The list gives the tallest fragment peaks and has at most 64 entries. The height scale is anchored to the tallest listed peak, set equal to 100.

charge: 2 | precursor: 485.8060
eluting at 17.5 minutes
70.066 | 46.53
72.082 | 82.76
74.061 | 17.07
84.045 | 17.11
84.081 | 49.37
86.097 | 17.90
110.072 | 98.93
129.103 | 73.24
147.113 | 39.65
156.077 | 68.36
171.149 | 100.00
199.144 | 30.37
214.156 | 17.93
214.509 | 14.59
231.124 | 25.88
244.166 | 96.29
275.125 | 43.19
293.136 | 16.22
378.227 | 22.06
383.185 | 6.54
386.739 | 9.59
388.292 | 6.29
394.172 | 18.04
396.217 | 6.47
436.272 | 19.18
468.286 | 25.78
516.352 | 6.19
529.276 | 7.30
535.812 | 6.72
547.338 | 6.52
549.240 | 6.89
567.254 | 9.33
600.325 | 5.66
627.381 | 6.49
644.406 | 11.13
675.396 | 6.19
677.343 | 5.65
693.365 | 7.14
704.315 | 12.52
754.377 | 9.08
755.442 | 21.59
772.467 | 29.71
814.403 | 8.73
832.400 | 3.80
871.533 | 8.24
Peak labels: y1 = 147.113, y3 = 388.292, y4 = 516.352, y5 = 644.406, y6 = 772.467, y6²⁺ = 386.739, y7 = 871.533, y7²⁺ = 436.272, b2 = 199.144, y1-H2O = 129.103, y5-NH3 = 627.381, y6-NH3 = 755.442, y6-NH3²⁺ = 378.227, a2 = 171.149, immonium V = 72.082, immonium Q-NH3 = 84.045, immonium K-NH3 = 84.081, immonium L/I = 86.097
Proposed peptide: VVQQQKLK
Assignment confidence: confident
Theoretical neutral mass: 969.5971 Da | Precursor error: +0.3 ppm | Explained intensity: 48% | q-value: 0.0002 | Organism: Mus musculus

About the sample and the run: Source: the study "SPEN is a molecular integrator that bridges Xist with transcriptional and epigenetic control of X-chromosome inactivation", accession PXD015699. The sample originates from Mus musculus. Experimental condition: material: nuclear extract; extract: GFP-trap immunoprecipitate. Protease used: trypsin. The instrument was Q Exactive HF-X, and the fragmentation method was HCD.